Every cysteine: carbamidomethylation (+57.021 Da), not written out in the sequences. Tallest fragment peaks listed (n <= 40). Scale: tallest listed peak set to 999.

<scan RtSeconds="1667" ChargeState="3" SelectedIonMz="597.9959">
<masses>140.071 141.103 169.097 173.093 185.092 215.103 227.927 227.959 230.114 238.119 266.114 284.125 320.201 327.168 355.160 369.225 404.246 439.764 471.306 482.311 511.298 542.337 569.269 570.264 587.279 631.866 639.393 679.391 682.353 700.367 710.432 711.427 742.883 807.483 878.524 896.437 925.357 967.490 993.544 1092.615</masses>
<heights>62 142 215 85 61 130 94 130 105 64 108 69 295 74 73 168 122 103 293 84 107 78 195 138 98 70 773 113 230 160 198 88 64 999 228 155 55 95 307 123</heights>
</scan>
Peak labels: 471.306: y4, 542.337: y5 +A, 639.393: y6 +P, 320.201: y6++, 710.432: y7 +A, 807.483: y8 +P, 404.246: y8++, 878.524: y9 +A, 439.764: y9++, 993.544: y10 +D, 1092.615: y11 +V, 631.866: y13++ +GL, 230.114: b2 +QT, 587.279: b7, 700.367: b8 +L, 284.125: b3-NH3, 355.160: b4-NH3, 569.269: b7-H2O, 682.353: b8-H2O, 896.437: b10-H2O, 967.490: b11-H2O, 141.103: int. AP-CO, 169.097: int. AP, 173.093: int. TA, 215.103: int. VD
Candidate peptides:
* QTAASAGLVDAPAPAPARK, probability 99%
Calculated mass: 1790.9639 Da
Mass error: +1.1 ppm
Cleavages seen: 11 of 18
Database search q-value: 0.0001
Taxon: Heterocephalus glaber
Observed mass: 1790.966 Da
Residues the ladder does not order: Q1-T2, A3-A6, P16-K19

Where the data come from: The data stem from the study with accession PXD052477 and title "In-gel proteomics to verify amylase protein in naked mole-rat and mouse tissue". Organisms in this study: Mus musculus and Heterocephalus glaber. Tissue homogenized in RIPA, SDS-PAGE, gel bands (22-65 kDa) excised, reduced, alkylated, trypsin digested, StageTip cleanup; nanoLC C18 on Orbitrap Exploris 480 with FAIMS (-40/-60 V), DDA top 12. Experimental condition: extract: in-gel tryptic digest. The peptides result from digestion with trypsin. Instrument: Orbitrap Exploris 480, HCD.